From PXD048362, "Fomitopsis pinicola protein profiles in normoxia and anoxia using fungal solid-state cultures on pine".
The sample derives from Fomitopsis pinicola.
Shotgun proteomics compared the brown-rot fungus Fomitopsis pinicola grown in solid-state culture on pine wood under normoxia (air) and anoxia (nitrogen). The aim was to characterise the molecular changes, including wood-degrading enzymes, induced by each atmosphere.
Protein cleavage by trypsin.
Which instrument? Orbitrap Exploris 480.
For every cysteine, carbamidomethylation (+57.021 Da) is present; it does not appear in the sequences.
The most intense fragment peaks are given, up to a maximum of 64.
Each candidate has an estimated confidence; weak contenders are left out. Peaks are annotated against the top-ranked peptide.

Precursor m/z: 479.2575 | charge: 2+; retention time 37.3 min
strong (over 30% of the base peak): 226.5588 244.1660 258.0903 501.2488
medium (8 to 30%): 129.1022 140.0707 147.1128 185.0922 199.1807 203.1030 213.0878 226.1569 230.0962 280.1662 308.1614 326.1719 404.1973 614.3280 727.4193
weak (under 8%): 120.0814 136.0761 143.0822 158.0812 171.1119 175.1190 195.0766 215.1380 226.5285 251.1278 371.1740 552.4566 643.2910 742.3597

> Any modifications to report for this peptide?
None to report.

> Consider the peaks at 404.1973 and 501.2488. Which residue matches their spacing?
The gap comes to 97.0515. The residue that fits is proline (P), residue mass 97.0528.

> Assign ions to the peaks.
y4 = 501.2488; y2 = 244.1660; int PC = 258.0903; b2-H2O = 213.0878; y5 = 614.3280; b3-H2O = 326.1719; y3 = 404.1973; y6 = 727.4193; y1-H2O = 129.1022; a2 = 203.1030; y1 = 147.1128; int PC-CO = 230.0962; y2-H2O = 226.1569; int LPC = 371.1740; int TL = 215.1380; y4^2 = 251.1278

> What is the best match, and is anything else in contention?
  ETLLPCPK (prob. 99%)

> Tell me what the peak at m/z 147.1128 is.
The ion observed at m/z 147.1128 is y1. It represents the last residue (K), charge 1+.

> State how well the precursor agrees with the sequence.
Error in ppm: +0.4 (calculated m/z 479.2573).